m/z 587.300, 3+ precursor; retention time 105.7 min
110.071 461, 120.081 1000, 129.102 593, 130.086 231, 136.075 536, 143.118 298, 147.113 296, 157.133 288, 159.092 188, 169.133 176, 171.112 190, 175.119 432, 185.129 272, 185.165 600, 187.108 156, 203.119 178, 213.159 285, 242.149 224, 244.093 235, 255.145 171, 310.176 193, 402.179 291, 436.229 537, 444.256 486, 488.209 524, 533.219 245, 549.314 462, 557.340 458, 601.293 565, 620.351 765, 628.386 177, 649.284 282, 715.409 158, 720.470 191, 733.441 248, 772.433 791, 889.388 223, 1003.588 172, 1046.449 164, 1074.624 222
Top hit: IQC[Carbamidomethyl]MLQDVGSALATPR
How sure: 0.99
Competing matches: -
Modified residues: carbamidomethylation on C3
Formula: C73H126N22O24S2
Calculated monoisotopic mass: 1758.8757 Da
Matched intensity: 25%
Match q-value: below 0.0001
Source protein: Corrinoid adenosyltransferase MMAB (Mmab, Q9D273)
Location: 111-126
Organism: Mus musculus
Residues the ladder does not order: I1-Q2, L5-D7, S10-A11, A13-P15
Identified fragments:
110.071 461 none, 120.081 1000 none, 129.102 593 none, 130.086 231 none, 136.075 536 none, 143.118 298 none, 147.113 296 none, 157.133 288 none, 159.092 188 none, 169.133 176 none, 171.112 190 none, 175.119 432 y1, 185.129 272 none, 185.165 600 none, 187.108 156 none, 203.119 178 none, 213.159 285 none, 242.149 224 b2, 244.093 235 none, 255.145 171 y2-NH3, 310.176 193 none, 402.179 291 b3, 436.229 537 none, 444.256 486 y4, 488.209 524 none, 533.219 245 b4, 549.314 462 none, 557.340 458 y5, 601.293 565 none, 620.351 765 none, 628.386 177 none, 649.284 282 none, 715.409 158 y7, 720.470 191 none, 733.441 248 none, 772.433 791 y8, 889.388 223 b7, 1003.588 172 none, 1046.449 164 none, 1074.624 222 none

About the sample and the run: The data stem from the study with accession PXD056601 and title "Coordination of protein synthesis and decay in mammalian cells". Material from Mus musculus was analysed. FASP digestion (TCEP reduction, iodoacetamide alkylation, trypsin/LysC), C18 StageTip desalting; nanoLC on 50 cm C18 column, 150 min gradient, Orbitrap Exploris 480, data-dependent HCD acquisition, label-free quantification. Peptides were generated by digestion with trypsin. Tandem mass spectra were obtained on Orbitrap Exploris 480 by means of HCD fragmentation.